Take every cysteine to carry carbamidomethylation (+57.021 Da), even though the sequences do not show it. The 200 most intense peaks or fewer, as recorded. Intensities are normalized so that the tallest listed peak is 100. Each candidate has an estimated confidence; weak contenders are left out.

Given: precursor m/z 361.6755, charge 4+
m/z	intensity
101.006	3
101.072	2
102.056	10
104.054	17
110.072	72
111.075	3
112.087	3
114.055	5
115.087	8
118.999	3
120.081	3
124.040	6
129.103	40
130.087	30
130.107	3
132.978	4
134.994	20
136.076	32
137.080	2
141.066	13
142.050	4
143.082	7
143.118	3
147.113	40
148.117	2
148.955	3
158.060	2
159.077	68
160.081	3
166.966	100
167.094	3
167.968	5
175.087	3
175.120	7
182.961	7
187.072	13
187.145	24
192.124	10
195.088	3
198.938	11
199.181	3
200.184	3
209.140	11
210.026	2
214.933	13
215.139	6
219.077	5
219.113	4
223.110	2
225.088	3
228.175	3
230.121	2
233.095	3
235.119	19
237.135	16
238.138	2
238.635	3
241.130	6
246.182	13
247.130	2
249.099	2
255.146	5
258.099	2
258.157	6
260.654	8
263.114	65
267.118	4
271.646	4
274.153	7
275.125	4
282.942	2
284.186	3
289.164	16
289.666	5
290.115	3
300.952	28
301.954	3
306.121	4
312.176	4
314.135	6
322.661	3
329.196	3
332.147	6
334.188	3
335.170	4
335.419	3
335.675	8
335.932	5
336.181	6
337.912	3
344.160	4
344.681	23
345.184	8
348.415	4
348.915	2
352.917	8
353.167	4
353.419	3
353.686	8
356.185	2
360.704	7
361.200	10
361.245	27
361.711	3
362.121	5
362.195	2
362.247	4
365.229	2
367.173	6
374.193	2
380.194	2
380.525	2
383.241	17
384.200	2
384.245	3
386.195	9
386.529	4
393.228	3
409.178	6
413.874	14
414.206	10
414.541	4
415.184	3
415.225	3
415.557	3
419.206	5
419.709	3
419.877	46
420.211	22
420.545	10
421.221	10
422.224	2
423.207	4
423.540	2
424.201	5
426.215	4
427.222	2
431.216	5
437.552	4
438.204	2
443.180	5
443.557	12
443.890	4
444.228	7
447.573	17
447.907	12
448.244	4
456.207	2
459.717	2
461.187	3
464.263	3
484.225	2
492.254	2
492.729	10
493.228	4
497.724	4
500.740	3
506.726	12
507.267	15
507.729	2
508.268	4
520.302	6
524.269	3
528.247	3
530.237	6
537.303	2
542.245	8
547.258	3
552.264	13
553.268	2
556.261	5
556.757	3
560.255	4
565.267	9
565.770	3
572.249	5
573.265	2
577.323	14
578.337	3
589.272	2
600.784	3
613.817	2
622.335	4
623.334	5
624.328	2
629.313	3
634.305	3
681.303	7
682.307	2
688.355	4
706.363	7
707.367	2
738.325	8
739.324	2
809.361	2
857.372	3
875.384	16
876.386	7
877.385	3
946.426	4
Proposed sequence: DATRYMEGHHVK (very high)
Modified residues: none; Formula: C61H94N20O19S; Precursor mass error: +0.3 ppm; Share of listed intensity explained: 42%; Bonds covered: 11 of 11; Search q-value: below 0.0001; Source protein: Mitochondrial import inner membrane translocase subunit TIM50 (Timm50, Q9D880); Position in protein: 221-232
Peak identities: 102.056 (immonium E); 104.054 (immonium M); 110.072 (immonium H); 111.075 (immonium H 13C); 112.087 (immonium R-NH3); 129.103 (y1-H2O+); 130.087 (y1-NH3+); 130.107 (y1-H2O+ 13C); 136.076 (immonium Y); 137.080 (immonium Y 13C); 147.113 (y1+); 148.117 (y1+ 13C); 159.077 (a2+); 160.081 (a2+ 13C); 187.072 (b2+); 192.124 (y3++); 246.182 (y2+); 260.654 (y4++); 289.164 (y5++); 289.666 (y5++ 13C); 329.196 (int ATR); 332.147 (int GHH); 344.681 (y6-H2O++); 345.184 (y6-H2O++ 13C); 353.686 (y6++); 365.229 (y3-H2O+); 374.193 (int HHV); 383.241 (y3+); 384.245 (y3+ 13C); 386.195 (y9+++); 386.529 (y9+++ 13C); 419.206 (y7++); 419.709 (y7++ 13C); 419.877 (y10+++); 420.211 (y10+++ 13C); 420.545 (y10+++ 13C2); 421.221 (int TRY); 422.224 (int TRY 13C); 426.215 (b4-H2O+); 427.222 (b4-H2O+ 13C); 431.216 (int GHHV); 443.557 (y11+++); 443.890 (y11+++ 13C); 444.228 (y11+++ 13C2); 461.187 (int EGHH); 492.254 (int ATRY); 500.740 (y8++); 520.302 (y4+); 552.264 (int TRYM); 553.268 (int TRYM 13C); 577.323 (y5+); 589.272 (b5-H2O+); 629.313 (y10++); 688.355 (y6-H2O+); 706.363 (y6+); 707.367 (y6+ 13C); 738.325 (b6+); 739.324 (b6+ 13C)

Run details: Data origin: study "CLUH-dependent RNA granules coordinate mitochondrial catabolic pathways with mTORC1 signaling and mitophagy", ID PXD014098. Species of origin: Mus musculus. The sample: material: primary hepatocytes; genotype: liver-specific Cluh knockout. The protease used was trypsin. Spectra from Q Exactive, fragmentation method HCD.